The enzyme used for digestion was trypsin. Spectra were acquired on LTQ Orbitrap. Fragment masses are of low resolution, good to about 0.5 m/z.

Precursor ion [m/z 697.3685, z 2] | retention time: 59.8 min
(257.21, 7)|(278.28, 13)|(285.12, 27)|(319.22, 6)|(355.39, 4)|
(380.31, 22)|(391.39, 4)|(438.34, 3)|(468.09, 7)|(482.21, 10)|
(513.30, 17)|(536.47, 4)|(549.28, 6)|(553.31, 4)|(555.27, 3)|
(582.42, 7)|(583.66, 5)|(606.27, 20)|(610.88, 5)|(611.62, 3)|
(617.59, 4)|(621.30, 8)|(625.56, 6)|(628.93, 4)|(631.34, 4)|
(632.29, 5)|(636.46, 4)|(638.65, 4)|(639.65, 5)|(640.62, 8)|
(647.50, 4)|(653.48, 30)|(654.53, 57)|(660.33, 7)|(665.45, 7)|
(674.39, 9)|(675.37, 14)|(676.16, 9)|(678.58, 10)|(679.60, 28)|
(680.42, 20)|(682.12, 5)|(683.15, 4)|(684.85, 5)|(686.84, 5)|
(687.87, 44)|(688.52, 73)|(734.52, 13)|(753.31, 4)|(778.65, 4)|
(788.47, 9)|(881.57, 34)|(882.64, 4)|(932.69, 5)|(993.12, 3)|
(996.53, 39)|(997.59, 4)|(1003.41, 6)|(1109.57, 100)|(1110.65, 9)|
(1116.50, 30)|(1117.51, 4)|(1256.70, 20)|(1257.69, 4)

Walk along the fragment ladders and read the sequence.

At charge 2+, a precursor m/z of 697.3685 gives a neutral mass of 1392.722 Da.

We read the y series from the C-terminus, starting from water plus a proton (19.018):
y2 278.28: +259.26 = tentatively C(+57.02) + V, or K/Q + M, order unknown
y3 391.39: +113.11 = L/I
y5 549.28: +157.89 = tentatively A + S, or G + T, order unknown
y6 606.27: +56.99 = G
y7 734.52: +128.25 = K/Q
y8 881.57: +147.05 = F
y9 996.53: +114.96 = D
y10 1109.57: +113.04 = L/I
y11 1256.70: +147.13 = F
Delta mass, final y ion to intact peptide (MH+): 137.03 = H

With a proton (1.007) as the starting point, the b ladder from the N-terminus reads:
b2 285.12: +284.11 = tentatively F + H, or H + M(+15.99), or K/Q + R, order unknown
b4 513.30: +228.18 = tentatively D + L/I, or E + V, or M + P, or N + N, order unknown
b5 660.33: +147.03 = F
b6 788.47: +128.14 = K/Q
b ion 1003.41: +214.94 = tentatively K/Q + S, or N + T, order unknown
b ion 1116.50: +113.09 = L/I
Remaining mass between the last b ion and MH+ - H2O: 259.22 = tentatively C(+57.02) + V, or K/Q + M, order unknown

That gives HFLDF(K/Q)G<gap 157.89>L<gap 259.26>; these steps do not settle the rest. L stands for leucine or isoleucine, which have the same mass.

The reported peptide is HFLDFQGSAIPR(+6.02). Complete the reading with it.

157.89: SA, 158.069 by calculation
259.26: PR(+6.02), 259.174 by calculation
Peptide mass: 1392.725 Da (calculated).

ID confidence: near certain, 99%
Explained peaks: 257.21 (a2+), 278.28 (y2+), 285.12 (b2+), 380.31 (b3-H2O+), 391.39 (y3+), 513.30 (b4+), 549.28 (y5+), 606.27 (y6+), 628.93 (y11++), 632.29 (a5+), 660.33 (b5+), 688.52 (precursor-H2O++), 734.52 (y7+), 788.47 (b6+), 881.57 (y8+), 882.64 (y8+ iso1), 996.53 (y9+), 997.59 (y9+ iso1), 1003.41 (b9+), 1109.57 (y10+), 1110.65 (y10+ iso1), 1116.50 (b10+), 1117.51 (b10+ iso1), 1256.70 (y11+), 1257.69 (y11+ iso1)